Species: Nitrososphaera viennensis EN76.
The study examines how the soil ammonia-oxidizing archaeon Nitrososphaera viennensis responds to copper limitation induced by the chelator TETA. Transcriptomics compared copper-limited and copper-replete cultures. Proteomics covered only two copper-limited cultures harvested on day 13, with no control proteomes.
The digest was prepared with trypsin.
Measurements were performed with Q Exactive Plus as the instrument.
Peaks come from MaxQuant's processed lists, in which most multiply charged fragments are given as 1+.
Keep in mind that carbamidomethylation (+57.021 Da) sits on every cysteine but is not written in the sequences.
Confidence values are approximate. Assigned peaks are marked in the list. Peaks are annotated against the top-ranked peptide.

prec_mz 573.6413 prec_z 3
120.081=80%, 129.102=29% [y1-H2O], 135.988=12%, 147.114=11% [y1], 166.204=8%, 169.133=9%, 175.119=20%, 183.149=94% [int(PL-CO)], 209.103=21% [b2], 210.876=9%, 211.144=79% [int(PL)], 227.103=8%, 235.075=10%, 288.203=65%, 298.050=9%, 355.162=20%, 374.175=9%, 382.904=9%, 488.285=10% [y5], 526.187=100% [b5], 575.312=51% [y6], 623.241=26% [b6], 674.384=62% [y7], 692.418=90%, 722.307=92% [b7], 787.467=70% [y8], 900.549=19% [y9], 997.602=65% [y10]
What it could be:
#1 AHSDDPVPLLVSGNGIK (99%)
Modifications: none; Monoisotopic mass: 1717.8999 Da; Precursor error: +1.3 ppm; Explained intensity: 67%; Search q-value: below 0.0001; Precursor neutral mass: 1717.902 Da; Order not shown by the fragments: A1-H2, S3-D5, G13-I16